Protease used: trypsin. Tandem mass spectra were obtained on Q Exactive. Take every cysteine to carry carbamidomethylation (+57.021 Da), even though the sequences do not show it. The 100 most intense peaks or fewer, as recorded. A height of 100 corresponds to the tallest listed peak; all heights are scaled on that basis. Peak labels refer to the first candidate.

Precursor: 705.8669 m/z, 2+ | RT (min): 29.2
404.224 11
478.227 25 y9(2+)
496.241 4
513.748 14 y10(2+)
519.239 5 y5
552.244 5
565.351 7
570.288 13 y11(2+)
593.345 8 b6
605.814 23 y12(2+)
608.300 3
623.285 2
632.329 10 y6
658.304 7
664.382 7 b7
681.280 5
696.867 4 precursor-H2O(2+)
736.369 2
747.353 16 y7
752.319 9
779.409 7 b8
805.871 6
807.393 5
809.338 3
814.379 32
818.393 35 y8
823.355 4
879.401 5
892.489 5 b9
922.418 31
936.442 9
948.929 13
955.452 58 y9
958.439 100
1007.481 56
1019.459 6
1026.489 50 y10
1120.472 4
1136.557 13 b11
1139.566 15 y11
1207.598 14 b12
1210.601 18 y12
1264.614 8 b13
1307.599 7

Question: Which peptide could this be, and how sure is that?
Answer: SLALAHADIDEAGK
Confidence: 99%

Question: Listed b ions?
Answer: b6, b7, b8, b9, b11, b12 and b13.

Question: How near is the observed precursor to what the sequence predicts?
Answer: Using the theoretical m/z of 705.8648, one obtains an error of +3.0 ppm.

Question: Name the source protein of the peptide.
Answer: Cytochrome b6-f complex iron-sulfur subunit, chloroplastic (petC, Q9ZR03), residues 196 to 209 (not unique: other genes encoding it, 1).